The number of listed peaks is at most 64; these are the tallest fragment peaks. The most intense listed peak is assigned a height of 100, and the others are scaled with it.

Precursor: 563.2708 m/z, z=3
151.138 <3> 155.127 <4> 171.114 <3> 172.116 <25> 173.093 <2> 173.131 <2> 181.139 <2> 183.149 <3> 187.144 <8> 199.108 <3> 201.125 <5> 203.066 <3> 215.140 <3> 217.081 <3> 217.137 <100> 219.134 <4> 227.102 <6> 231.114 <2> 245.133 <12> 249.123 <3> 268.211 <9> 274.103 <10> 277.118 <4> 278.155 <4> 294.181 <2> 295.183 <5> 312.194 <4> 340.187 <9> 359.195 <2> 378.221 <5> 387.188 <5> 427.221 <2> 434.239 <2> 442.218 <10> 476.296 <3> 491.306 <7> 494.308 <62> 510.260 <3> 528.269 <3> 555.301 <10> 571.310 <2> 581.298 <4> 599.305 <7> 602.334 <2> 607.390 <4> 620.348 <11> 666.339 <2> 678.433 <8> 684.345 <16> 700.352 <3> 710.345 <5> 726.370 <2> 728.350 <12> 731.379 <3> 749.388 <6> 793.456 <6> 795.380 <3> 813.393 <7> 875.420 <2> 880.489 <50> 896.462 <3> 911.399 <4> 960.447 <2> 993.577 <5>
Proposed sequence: TPLSEAEFEEIM(+15.99)NR(+6.02) 99%
Modifications: oxidation on M12 and a heavy SILAC label on R14
Calculated monoisotopic mass: 1686.7866 Da
Mass error: +2.3 ppm
Intensity explained: 28%
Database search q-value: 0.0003
Protein: Cleavage and polyadenylation specificity factor subunit 6 (CPSF6, Q16630)
Species: Homo sapiens
Neutral mass: 1686.791 Da
Residues whose order the peaks leave open: T1-P2, S4-E5
Ion assignments:
171.114,a2+
181.139,y1+
199.108,b2+
278.155,y4++
294.181,b3-H2O+
295.183,y2+
312.194,b3+
378.221,y3-CH4SO+
427.221,PLSE internal
442.218,y3+
491.306,y4-CH4SO+
510.260,b5-H2O+
528.269,b5+
555.301,y4+
571.310,a6+
581.298,b6-H2O+
599.305,b6+
620.348,y5-CH4SO+
666.339,y5-H2O+
684.345,y5+
700.352,a7+
710.345,b7-H2O+
728.350,b7+
749.388,y6-CH4SO+
795.380,y6-H2O+
813.393,y6+
875.420,b8+
896.462,y7-CH4SO+
960.447,y7+

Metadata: The sample derives from Homo sapiens. Sample details: strain: HAP1; material: cells; dose: 5 µM; time: 4 hours; extract: diGly (ubiquitin remnant) peptide enrichment. The proteins underwent trypsin digestion. The instrument was Q Exactive Plus, and the fragmentation method was HCD.